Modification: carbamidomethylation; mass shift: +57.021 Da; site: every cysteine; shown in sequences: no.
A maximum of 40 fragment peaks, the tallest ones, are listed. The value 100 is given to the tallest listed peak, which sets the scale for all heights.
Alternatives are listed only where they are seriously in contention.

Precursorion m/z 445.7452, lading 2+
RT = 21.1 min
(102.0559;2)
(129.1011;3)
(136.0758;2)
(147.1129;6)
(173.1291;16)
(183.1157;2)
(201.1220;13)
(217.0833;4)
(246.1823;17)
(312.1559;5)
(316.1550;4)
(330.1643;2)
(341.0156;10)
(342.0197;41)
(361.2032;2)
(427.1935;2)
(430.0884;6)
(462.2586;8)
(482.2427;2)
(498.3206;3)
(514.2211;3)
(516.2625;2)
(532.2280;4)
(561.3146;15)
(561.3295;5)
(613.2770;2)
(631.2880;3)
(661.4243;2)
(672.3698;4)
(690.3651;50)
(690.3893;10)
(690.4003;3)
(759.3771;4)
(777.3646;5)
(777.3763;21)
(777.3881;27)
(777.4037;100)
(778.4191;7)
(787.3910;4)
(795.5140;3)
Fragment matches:
102.06 imm. E
129.10 y1-H2O
147.11 y1
173.13 a2
183.12 b2-H2O
201.12 b2
217.08 internal SE
246.18 y2
312.16 b3-H2O
330.16 b3
361.20 y3
462.26 y4
561.33 y5
690.37 y6
759.38 y7-H2O
777.40 y7
Likeliest peptide: ISEVTDVK
Est. probability: 99%
PTMs: none; Molecular formula: C38H67N9O15; Calculated monoisotopic mass: 889.4757 Da; Bonds covered: 7 of 7; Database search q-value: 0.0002; Observed mass: 889.476 Da

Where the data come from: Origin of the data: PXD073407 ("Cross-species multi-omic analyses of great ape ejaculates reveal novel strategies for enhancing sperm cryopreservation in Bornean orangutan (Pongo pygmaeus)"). Species in the dataset: Pan troglodytes and Pongo pygmaeus. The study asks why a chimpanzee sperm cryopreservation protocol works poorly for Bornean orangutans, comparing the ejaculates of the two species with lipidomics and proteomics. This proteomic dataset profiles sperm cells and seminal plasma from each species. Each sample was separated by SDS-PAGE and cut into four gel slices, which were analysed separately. The sample: material: sperm cells. Protease: trypsin. The instrument in this experiment was Orbitrap Fusion.